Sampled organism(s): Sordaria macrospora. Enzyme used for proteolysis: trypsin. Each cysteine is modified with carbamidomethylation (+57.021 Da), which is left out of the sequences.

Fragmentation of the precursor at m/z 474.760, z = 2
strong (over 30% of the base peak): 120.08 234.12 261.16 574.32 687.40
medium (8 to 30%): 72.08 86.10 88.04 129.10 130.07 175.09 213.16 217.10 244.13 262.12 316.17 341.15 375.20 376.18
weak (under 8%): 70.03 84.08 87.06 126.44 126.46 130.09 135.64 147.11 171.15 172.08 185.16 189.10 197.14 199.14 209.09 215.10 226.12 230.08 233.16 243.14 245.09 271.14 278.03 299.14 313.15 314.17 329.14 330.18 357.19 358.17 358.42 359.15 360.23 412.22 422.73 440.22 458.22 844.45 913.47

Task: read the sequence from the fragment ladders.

Given a precursor m/z of 474.760 and a charge of 2+, the neutral mass equals 947.505 Da.

y ladder, read from the C-terminal end, beginning with water plus a proton (19.018):
y1 147.11: +128.09 = K
y2 261.16: +114.05 = N
y3 376.18: +115.02 = D
y5 574.32: +198.14 = a mass that would fit V + V
y6 687.40: +113.08 = L/I
Intact peptide (MH+) less the final y ion: 261.11 = a gap consistent with F + N

b series, read from the N-terminus, beginning at a proton (1.007):
b2 262.12: +261.11 = a gap consistent with F + N
b3 375.20: +113.08 = L/I

These steps get as far as [261.11]L[198.14]DNK, leaving the gaps open. Read L as L or I.

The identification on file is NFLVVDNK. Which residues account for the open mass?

The gap of 261.11 is NF, calculated 261.111.
The gap of 198.14 is VV, calculated 198.137.
Its calculated mass is 947.508 Da, and the precursor gives 947.505.

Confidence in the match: 99%
Peak labels: 72.08 imm V, 84.08 imm K-NH3, 86.10 imm L/I, 87.06 a1, 88.04 imm D, 120.08 imm F, 129.10 y1-H2O, 130.09 y1-NH3, 147.11 y1, 171.15 int. VV-CO, 185.16 int. LV-CO, 199.14 int. VV, 213.16 int. LV, 215.10 int. VD, 230.08 int. DN, 234.12 a2, 243.14 y2-H2O, 244.13 y2-NH3, 245.09 b2-NH3, 261.16 y2, 262.12 b2, 314.17 int. VVD, 329.14 int. VDN, 357.19 b3-H2O, 358.17 b3-NH3, 359.15 y3-NH3, 360.23 int. FLV, 375.20 b3, 376.18 y3, 458.22 y4-NH3, 574.32 y5, 687.40 y6